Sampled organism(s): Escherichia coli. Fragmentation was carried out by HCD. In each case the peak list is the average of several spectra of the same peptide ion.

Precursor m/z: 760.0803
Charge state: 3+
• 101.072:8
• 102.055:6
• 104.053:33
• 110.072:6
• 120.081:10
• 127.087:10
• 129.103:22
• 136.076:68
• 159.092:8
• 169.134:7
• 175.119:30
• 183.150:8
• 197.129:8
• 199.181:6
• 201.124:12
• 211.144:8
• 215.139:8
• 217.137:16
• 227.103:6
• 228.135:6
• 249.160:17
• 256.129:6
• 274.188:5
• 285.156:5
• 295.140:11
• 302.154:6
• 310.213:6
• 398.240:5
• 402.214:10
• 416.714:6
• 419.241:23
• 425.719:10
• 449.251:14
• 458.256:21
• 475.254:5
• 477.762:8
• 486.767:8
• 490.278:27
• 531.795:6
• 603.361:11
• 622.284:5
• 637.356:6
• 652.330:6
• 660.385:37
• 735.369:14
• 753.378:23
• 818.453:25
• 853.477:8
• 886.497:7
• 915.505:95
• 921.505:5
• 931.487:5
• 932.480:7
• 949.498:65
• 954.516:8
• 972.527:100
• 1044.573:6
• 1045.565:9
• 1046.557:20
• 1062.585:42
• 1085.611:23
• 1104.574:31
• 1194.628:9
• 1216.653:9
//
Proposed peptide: LPTNPETPVIMIGPGTGIAPFR [99%]
Mods: none
Formula: C104H168N26O29S
Intensity explained: 70%
Stretches of unproven order: L1-P2, T3-E6, P8-V9, G15-T16, P20-F21
Peak annotations: 102.055 E immonium, 104.053 M immonium, 120.081 F immonium, 169.134 internal PV-CO, 175.119 y1+, 183.150 a2+, 197.129 internal PV, 211.144 b2+, 227.103 internal PE, 256.129 internal PGT, 302.154 internal MIG, 310.213 internal PVI, 402.214 y3-NH3+, 419.241 y3+, 449.251 y9-H2O++, 458.256 y9++, 477.762 y10-H2O++, 486.767 y10++, 490.278 y4+, 603.361 y5+, 637.356 internal PETPVI, 652.330 b6+, 660.385 y6+, 735.369 b7-H2O+, 753.378 b7+, 818.453 y8+, 915.505 y9+, 921.505 a9+, 931.487 b9-H2O+, 932.480 b9-NH3+, 949.498 b9+, 954.516 y10-H2O+, 972.527 y10+, 1044.573 b10-H2O+, 1045.565 b10-NH3+, 1062.585 b10+, 1085.611 y11+, 1216.653 y12+